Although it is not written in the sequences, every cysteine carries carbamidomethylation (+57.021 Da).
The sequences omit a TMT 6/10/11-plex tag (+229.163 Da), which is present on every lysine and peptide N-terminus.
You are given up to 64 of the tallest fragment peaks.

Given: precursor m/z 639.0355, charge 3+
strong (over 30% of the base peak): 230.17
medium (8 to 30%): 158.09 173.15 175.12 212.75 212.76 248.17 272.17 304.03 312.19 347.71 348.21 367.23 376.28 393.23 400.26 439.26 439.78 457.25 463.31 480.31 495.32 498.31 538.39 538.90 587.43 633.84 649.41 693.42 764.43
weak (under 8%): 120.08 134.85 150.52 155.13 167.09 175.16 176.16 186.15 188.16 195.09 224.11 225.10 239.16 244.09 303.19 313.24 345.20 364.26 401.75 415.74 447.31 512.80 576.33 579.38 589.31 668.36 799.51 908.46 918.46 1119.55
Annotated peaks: cleaved tag 230.17, b3 2+ 400.26, y1 376.28, y2 463.31, y4 649.41, b1 587.43, b7 2+ 633.84, y5 764.43, b3 799.51, b8-H2O 2+ 668.36, b6 2+ 576.33
Top hit: KPDSHQDSVSK - 0.98
Monoisotopic mass: 1914.0779 Da
Bonds covered: 6 of 10
From protein: WASH complex subunit 2 (Washc2, Q6PGL7)
Position in protein: 1213-1223
Taxon: Mus musculus
Measured neutral mass: 1914.085 Da

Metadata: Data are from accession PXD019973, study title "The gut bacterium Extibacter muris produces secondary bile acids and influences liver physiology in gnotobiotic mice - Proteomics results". The sample analysed here came from Mus musculus. Sample conditions: material: liver. Enzyme used for proteolysis: trypsin. Measurements were performed with Q Exactive HF as the instrument.